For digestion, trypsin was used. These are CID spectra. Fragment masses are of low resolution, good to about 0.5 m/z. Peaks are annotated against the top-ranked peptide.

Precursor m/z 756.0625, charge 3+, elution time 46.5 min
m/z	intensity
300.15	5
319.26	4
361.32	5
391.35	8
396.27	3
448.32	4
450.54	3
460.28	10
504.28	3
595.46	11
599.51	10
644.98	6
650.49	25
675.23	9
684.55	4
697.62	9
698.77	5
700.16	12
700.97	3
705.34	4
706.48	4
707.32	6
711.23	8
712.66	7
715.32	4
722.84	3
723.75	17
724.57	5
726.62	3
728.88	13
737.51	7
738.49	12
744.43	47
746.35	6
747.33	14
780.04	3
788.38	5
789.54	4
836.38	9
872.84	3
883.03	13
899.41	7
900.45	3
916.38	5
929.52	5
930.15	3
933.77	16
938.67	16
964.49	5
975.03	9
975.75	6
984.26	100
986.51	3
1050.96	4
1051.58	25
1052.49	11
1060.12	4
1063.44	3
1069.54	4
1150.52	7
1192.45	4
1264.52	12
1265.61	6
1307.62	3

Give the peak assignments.
391.35 [y3] | 504.28 [y4] | 899.41 [y8] | 986.51 [y9] | 599.51 [y11^2] | 883.03 [y16^2] | 933.77 [y17^2] | 984.26 [y18^2] | 300.15 [b2] | 715.32 [b6] | 1069.54 [b9] | 684.55 [b12^2] | 938.67 [b17^2] | 975.03 [y18-H2O^2] | 1051.58 [b9-H2O or b19-H2O^2] | 900.45 [y8 M+1]

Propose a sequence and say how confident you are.
IWTTGRPQEPNSPINALPM[Oxidation]K (confident, 99%)

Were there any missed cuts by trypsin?
Zero.